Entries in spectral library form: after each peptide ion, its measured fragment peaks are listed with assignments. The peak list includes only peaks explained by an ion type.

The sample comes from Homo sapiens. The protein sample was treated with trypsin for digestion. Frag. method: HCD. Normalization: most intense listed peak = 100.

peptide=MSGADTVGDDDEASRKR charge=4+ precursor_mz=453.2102
127.052 3 int(SG-H2O)
145.062 3 int(SG)
173.057 3 int(GD)
175.121 9 y1
191.087 2 a2
216.100 2 int(SGA)
217.084 2 int(DT)
219.082 2 b2
231.062 2 int(DD)
276.104 2 b3
288.085 2 int(GDD)
309.198 2 y5^2
331.128 7 int(SGAD)
347.141 2 b4
364.714 1 y6-H2O^2
373.720 13 y6^2
431.236 11 y7^2
444.159 3 b5-H2O
462.170 4 b5
480.236 3 y8-NH3^2
488.749 22 y8^2
545.206 11 b6-H2O
563.218 11 b6
565.768 5 y10-H2O^2
566.263 7 y10-NH3^2
574.773 100 y10^2
600.364 1 y5-NH3
624.308 7 y11^2
674.829 2 y12^2
732.348 2 y13^2
Assignment confidence: 99%

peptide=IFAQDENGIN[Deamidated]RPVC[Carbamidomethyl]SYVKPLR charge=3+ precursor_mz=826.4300
120.082 77 Imm-F
169.134 13 int(PV-CO)
175.121 17 y1
191.119 7 int(FA-CO)
197.129 6 int(PV)
200.104 11 int(AQ)
211.145 5 int(PL)
219.114 7 int(FA)
233.166 95 a2
244.094 6 int(QD)
261.161 52 b2
315.132 6 int(AQD)
332.198 9 b3
347.174 5 int(FAQ)
368.231 13 y3-NH3
385.258 23 y3
745.407 24 y12^2
801.939 8 y13^2
821.946 5 y14-NH3^2
830.460 31 y14^2
878.969 10 y15-NH3^2
887.478 40 y15^2
942.994 15 y16-H2O^2
943.490 20 y16-NH3^2
952.000 51 y16^2
1000.509 10 y17-H2O^2
1001.007 14 y17-NH3^2
1009.517 72 y17^2
1038.021 6 b18-H2O^2
1064.539 15 y18-H2O^2
1065.035 27 y18-NH3^2
1073.549 29 y18^2
1100.053 10 y19-H2O^2
1109.064 100 y19^2
1182.608 13 y20^2
Assignment confidence: 99%

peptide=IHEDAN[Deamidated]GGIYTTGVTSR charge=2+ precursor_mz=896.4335
175.119 8 y1
201.123 14 int(VT)
223.155 22 a2
251.150 100 b2
267.109 25 int(HE)
363.199 8 y3
380.193 32 b3
382.135 18 int(HED)
453.173 16 int(HEDA)
495.219 16 b4
519.288 8 y5
566.256 10 b5
605.292 14 y12-NH3^2
620.335 10 y6
721.381 12 y7
839.886 20 y16^2
884.447 21 y8
1054.552 9 y10
1111.573 64 y11
1226.600 42 y12
1297.638 33 y13
1412.664 36 y14
1523.698 11 y15-H2O
1541.707 57 y15
Assignment confidence: 99%

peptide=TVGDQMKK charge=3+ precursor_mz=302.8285
72.081 54 Imm-V
74.061 39 y1^2
84.045 26 Imm-Q-NH3
84.081 38 Imm-K-NH3
88.040 3 Imm-D
101.071 36 Imm-Q
101.108 4 Imm-K
104.053 6 Imm-M
129.102 47 y1-H2O
130.086 14 y1-NH3
145.061 12 int(GD-CO)
147.112 35 y1
157.097 4 int(VG)
173.055 15 int(GD)
173.128 100 a2
201.123 10 b2
244.092 2 int(DQ)
257.197 3 y2-H2O
258.181 1 y2-NH3
259.143 18 y4-NH3^2
260.142 7 int(MK)
267.656 6 y4^2
275.207 10 y2
301.113 12 int(GDQ)
325.170 12 y5^2
345.169 4 y6-NH3^2
353.680 52 y6^2
403.214 9 y7^2
406.247 11 y3
432.154 2 int(GDQM)
516.296 4 y4-H2O
517.278 12 y4-NH3
534.305 10 y4
649.332 5 y5
706.353 17 y6
Assignment confidence: 99%

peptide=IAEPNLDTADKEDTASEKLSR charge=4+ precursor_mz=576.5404
157.134 98 a2
173.093 21 int(TA)
175.119 27 y1
185.129 100 b2
200.140 17 int(NL-CO)
201.088 20 int(AE)
212.103 78 int(PN)
228.135 20 int(NL)
262.152 18 y2
314.171 7 b3
325.187 9 int(PNL)
375.236 27 y3
403.150 7 int(DTAD)
440.216 24 int(PNLD)
446.249 34 y8^2
503.333 45 y4
517.597 7 y14^3
568.283 10 y10^2
632.336 31 y11^2
663.999 50 y18^3
689.845 27 y12^2
719.409 62 y6
725.366 8 y13^2
766.882 10 y14-H2O^2
775.887 42 y14^2
790.450 36 y7
824.395 10 y15-H2O^2
833.404 54 y15^2
889.942 27 y16^2
891.493 42 y8
946.960 24 y17^2
1006.519 42 y9
1135.570 34 y10
1263.652 7 y11
Assignment confidence: 99%